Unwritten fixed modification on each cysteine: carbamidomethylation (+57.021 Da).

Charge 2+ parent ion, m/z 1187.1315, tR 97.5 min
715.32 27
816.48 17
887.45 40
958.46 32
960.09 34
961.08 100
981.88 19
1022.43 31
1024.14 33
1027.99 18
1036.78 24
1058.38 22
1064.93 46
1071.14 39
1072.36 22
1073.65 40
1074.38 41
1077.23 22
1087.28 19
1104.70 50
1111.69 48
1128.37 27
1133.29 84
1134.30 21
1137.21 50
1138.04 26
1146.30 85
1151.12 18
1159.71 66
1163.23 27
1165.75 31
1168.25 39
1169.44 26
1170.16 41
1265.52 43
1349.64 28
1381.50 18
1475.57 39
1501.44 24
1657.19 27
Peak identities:
| m/z | ion |
|---|---|
| 715.32 | y8 |
| 816.48 | y9 |
| 887.45 | y10 |
| 958.46 | y11 |
| 1349.64 | y14 |
Match: LNPLVSSLSLYDIAATPGVAADVS
Match probability: 70%
Other contenders: other - 30%
Precursor neutral mass: 2372.248 Da

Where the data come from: Digestion protease: trypsin. Peptides were fragmented with CID. Fragment masses are of low resolution, good to about 0.5 m/z.